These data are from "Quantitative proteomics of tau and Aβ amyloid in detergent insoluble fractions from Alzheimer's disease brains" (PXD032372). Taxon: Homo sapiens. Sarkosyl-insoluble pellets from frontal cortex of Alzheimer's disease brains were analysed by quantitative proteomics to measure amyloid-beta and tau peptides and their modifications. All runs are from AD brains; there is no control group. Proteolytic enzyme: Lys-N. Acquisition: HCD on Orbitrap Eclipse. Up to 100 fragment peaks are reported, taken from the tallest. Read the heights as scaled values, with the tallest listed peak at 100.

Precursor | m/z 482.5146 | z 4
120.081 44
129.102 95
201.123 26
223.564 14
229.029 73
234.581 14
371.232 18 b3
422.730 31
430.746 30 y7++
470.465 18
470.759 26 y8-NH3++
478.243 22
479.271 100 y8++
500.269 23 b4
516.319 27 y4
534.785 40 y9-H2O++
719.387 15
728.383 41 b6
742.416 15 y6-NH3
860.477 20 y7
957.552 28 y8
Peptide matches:
1) KEIEIDIEPTDKVERI, probability 90%
PTMs: none; Molecular formula: C84H143N21O30; Monoisotopic mass: 1926.0310 Da; Share of listed intensity explained: 51%; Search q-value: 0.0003; Protein's organism: Homo sapiens; Residues whose order the peaks leave open: K1-I3, I5-D6, I7-E8, T10-K12, V13-I16